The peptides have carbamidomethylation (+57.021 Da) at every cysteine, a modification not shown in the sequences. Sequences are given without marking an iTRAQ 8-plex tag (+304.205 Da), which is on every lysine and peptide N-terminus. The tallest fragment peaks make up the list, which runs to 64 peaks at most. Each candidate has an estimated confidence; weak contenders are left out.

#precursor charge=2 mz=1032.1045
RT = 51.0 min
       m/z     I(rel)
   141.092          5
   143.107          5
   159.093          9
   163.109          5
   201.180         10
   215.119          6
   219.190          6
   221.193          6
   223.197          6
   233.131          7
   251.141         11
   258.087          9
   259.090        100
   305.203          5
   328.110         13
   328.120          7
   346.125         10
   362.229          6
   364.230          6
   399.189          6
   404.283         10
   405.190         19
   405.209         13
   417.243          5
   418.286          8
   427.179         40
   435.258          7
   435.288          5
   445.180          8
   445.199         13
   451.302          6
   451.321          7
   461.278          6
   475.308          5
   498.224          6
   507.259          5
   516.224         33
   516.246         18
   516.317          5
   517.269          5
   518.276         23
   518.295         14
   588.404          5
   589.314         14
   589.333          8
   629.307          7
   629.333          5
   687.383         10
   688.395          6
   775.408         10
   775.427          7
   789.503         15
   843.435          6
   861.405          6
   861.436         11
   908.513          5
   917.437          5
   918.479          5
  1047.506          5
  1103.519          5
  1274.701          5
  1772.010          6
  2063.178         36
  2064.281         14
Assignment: GIIWTNWVPQLK (prob. 0.90)
PTMs: only the fixed ones; Elemental formula: C85[13C]14H155N23[15N]2O22; Monoisotopic mass: 2062.2189 Da; Precursor error: -11.8 ppm; Explained intensity: 4%; Bond coverage: 3 of 11; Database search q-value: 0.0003
Labelled peaks: y4 789.503, b1 362.229, b2 475.308, b8 1274.701

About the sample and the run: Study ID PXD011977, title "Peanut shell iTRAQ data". Species: Arachis hypogaea. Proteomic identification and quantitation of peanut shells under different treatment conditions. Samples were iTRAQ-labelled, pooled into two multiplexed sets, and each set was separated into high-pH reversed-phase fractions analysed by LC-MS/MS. iTRAQ-labelled peptides pooled, fractionated by high-pH (pH 9.8) reversed-phase HPLC on a Prominence system, fractions analysed on a TripleTOF 5600. The sample: run type: fraction series; material: shell; extract: high-pH reversed-phase peptide fraction; itraq channels: mixed treatment conditions. The digest was prepared with trypsin. Spectra were acquired on TripleTOF 5600.